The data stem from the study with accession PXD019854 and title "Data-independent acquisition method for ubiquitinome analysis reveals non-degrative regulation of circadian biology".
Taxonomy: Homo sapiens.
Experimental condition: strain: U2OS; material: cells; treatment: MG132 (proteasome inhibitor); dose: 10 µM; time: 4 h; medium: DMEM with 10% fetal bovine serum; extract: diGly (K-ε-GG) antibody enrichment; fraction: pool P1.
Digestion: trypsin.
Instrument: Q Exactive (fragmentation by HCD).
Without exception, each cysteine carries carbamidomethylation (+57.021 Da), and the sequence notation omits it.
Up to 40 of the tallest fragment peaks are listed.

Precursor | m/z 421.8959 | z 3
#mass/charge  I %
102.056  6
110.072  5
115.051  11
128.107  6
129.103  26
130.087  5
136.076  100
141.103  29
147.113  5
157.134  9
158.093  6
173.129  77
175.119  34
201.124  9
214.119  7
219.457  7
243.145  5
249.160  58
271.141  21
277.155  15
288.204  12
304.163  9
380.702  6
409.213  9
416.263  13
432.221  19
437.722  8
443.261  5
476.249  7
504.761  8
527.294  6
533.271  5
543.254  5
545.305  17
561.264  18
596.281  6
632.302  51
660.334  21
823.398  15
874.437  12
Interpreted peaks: 175.119 (y1 +R) | 304.163 (y2 +E) | 432.221 (y3 +Q) | 561.264 (y4 +E) | 632.302 (y5 +A) | 874.437 (y6 +K(+114.04)) | 437.722 (y6++) | 277.155 (b2 +LY) | 158.093 (y1-NH3) | 543.254 (y4-H2O) | 249.160 (a2) | 102.056 (imm(E)) | 136.076 (imm(Y))
First choice: LYLK(+114.04)AEQER
Confidence: almost certain, 99%
Mods: a diglycine remnant of ubiquitin on K4
Molecular formula: C55H90N16O18
Calculated mass: 1262.6619 Da
Precursor error: +3.1 ppm
Backbone bonds with an ion: 7 of 8
From protein: Pre-mRNA-processing-splicing factor 8 (PRPF8, Q6P2Q9)
Order not shown by the fragments: L1-Y2